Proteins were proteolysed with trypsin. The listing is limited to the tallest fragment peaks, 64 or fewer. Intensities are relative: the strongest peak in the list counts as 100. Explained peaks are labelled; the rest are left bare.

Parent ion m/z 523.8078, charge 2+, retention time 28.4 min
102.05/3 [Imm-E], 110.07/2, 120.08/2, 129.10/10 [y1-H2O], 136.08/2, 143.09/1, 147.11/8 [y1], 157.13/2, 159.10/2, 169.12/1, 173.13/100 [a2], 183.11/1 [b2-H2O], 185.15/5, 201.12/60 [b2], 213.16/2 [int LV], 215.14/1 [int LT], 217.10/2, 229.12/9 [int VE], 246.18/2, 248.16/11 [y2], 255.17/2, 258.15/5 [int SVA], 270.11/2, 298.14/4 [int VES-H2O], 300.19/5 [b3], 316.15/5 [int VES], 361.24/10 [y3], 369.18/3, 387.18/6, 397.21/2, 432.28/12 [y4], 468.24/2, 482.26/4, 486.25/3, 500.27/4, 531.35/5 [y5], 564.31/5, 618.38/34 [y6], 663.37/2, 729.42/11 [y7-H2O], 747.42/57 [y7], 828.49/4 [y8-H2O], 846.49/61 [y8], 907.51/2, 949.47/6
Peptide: SLVESVALTK
Posterior probability: 99%
Share of listed intensity explained: 87%; Backbone bonds with an ion: 8 of 9; Neutral mass: 1045.601 Da; Residues whose order the peaks leave open: S1-L2